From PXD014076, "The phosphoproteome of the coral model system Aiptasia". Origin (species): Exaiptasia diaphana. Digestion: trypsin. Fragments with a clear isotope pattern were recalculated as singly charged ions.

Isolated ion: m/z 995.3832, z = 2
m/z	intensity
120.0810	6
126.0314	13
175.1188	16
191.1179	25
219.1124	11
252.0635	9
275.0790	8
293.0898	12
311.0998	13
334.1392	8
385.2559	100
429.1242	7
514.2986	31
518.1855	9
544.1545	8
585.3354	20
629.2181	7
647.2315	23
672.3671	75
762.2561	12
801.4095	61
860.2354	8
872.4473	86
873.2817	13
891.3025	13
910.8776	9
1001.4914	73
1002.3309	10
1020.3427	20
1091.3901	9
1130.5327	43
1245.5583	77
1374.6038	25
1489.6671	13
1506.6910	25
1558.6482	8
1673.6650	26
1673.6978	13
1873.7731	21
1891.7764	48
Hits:
1) AFDS[+79.9663]DEDEEAESAEPIR (99%)
Modifications: phosphorylation on S4 | Molecular formula: C78H117N20O39P | Calculated mass: 1988.7524 Da | Precursor error: -0.3 ppm | Bond coverage: 13 of 16 | Source protein: Suppressor of Ty 6 homolog (A0A913WSW6) | Position in protein: 110-126 | Taxon: Exaiptasia diaphana | Residues whose order the peaks leave open: A1-F2, S4-D5, P15-I16
Fragment ions: immonium F at 120.0810 | y1 at 175.1188 | a2 at 191.1179 | b2 at 219.1124 | b3 at 334.1392 | y3 at 385.2559 | y4 at 514.2986 | b5-H3PO4 at 518.1855 | y5 at 585.3354 | b6-H3PO4 at 647.2315 | y6 at 672.3671 | b7-H3PO4 at 762.2561 | y7 at 801.4095 | b7 at 860.2354 | y8 at 872.4473 | b8-H3PO4 at 891.3025 | y16-H3PO4 2+ at 910.8776 | y9 at 1001.4914 | b9-H3PO4 at 1020.3427 | b10-H3PO4 at 1091.3901 | y10 at 1130.5327 | y11 at 1245.5583 | y12 at 1374.6038 | y14-H3PO4 at 1558.6482 | y15-H3PO4 at 1673.6650